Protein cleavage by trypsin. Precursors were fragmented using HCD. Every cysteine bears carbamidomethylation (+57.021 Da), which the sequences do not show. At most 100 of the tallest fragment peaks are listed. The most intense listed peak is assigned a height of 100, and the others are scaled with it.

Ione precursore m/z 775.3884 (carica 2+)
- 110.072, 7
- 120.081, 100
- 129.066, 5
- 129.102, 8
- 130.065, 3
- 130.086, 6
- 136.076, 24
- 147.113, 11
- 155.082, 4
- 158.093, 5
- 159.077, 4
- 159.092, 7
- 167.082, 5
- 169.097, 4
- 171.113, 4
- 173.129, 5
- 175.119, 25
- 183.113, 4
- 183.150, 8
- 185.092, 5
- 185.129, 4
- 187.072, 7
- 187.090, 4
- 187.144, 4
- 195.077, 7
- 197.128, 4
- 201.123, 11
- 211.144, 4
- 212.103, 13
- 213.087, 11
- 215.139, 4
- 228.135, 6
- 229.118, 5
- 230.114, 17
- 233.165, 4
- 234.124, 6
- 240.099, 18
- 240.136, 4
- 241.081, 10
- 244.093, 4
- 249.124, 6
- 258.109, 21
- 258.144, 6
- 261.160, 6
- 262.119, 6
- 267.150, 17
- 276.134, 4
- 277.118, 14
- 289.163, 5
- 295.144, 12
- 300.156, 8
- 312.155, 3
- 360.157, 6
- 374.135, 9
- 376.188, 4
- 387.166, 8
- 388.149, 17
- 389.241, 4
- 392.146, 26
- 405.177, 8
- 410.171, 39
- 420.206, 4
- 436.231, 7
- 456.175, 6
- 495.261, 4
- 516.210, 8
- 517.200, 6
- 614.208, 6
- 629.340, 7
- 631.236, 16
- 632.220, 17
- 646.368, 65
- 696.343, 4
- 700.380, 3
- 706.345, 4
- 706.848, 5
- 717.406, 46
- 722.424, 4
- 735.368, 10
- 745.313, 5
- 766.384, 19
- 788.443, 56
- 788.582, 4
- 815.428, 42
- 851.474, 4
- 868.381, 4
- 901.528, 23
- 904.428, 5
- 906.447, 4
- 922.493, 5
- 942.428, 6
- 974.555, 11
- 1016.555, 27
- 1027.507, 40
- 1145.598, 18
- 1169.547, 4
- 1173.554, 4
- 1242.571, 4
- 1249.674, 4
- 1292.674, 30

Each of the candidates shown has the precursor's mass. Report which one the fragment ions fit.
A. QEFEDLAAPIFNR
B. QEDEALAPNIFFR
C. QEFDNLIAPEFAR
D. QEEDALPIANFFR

Best fit: A

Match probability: 99%
Peak annotations:
ion	m/z
y1 +R	175.119
y2 +N	289.163
y3 +F	436.231
y5 +PI	646.368
y6 +A	717.406
y7 +A	788.443
y8 +L	901.528
y9 +D	1016.555
y10 +E	1145.598
y11 +F	1292.674
b2 +QE	258.109
b3 +F	405.177
y1-NH3	158.093
y5-NH3	629.340
y6-NH3	700.380
b2-H2O	240.099
b2-NH3	241.081
b3-H2O	387.166
b3-NH3	388.149
b4-H2O	516.210
b5-H2O	631.236
b5-NH3	632.220
b6-NH3	745.313
a2	230.114
p-H2O++	766.384
int. AP	169.097
int. PI-CO	183.150
int. LA	185.129
int. DL-CO	201.123
int. PI	211.144
int. DL	229.118
int. IF-CO	233.165
int. FN-CO	234.124
int. AAP	240.136
int. EF-CO	249.124
int. IF	261.160
int. FN	262.119
int. EF	277.118
int. DLA	300.156
int. FED-H2O	374.135
int. FED	392.146
Imm-F	120.081